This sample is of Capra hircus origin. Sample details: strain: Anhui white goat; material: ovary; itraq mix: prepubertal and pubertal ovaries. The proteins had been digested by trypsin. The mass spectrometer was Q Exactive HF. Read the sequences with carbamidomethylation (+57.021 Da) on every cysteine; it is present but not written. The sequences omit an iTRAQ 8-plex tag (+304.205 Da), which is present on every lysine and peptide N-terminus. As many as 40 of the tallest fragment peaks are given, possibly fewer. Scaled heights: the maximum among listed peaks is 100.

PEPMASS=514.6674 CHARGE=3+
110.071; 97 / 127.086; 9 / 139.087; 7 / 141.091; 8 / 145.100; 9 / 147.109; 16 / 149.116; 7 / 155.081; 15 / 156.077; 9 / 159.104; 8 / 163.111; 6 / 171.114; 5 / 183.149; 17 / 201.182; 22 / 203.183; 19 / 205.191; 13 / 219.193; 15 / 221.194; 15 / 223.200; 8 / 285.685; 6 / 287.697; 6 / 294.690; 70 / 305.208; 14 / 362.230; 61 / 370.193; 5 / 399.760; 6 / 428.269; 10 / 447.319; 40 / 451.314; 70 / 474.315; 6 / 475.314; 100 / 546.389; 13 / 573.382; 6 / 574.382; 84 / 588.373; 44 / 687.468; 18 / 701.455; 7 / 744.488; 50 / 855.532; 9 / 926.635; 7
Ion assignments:
* 451.314 = y1+ +K
* 588.373 = y2+ +H
* 294.690 = y2++
* 701.455 = y3+ +I
* 399.760 = y4++ +P
* 855.532 = y5+ +G
* 428.269 = y5++
* 362.230 = b1+ +G
* 475.314 = b2+ +I
* 574.382 = b3+ +V
* 687.468 = b4+ +L
* 744.488 = b5+ +G
* 447.319 = a2+
* 546.389 = a3+
* 127.086 = internal GP-CO
* 155.081 = internal GP
* 110.071 = imm H
* 305.208 = intact tag
Candidates:
  GIVLGPIHK (confident)
Calculated mass: 1540.9915 Da; Precursor mass error: -7.2 ppm; Measured neutral mass: 1540.980 Da; Order not fixed by the main ion series: none